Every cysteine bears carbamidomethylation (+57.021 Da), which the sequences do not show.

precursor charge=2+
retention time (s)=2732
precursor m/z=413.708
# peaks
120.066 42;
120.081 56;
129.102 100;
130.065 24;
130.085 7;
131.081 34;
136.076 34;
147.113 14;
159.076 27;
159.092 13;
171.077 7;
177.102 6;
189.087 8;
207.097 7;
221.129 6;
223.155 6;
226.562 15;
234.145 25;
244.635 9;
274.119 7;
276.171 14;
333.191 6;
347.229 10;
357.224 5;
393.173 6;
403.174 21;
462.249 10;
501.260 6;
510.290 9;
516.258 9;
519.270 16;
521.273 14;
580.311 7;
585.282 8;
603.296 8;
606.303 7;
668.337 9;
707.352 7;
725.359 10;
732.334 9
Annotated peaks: 120.066 y1, 207.097 y2, 393.173 y3, 521.273 y4, 668.337 y5, 725.359 y6, 159.076 b2, 707.352 b6, 189.087 y2-H2O, 603.296 b5-NH3, 131.081 a2, 333.191 int. GFK, 462.249 int. FKW, 519.270 int. GFKW, 120.081 immonium F, 159.092 immonium W
Peptide: TGFKWST 99%
Modified residues: none
Chemical formula: C39H55N9O11
Calculated monoisotopic mass: 825.4021 Da
Explained intensity: 43%
Backbone bonds with an ion: 6 of 6
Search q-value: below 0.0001
Species: Fervidobacterium pennivorans
Observed mass: 825.401 Da
Peptide ends: one end was not made by the enzyme

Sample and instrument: This sample is of Fervidobacterium pennivorans DSM 9078 origin. Conditions of this sample: strain: DSM 9078; genome: CP003260. The enzyme used for digestion was trypsin. Analysis was carried out on Orbitrap Exploris 480.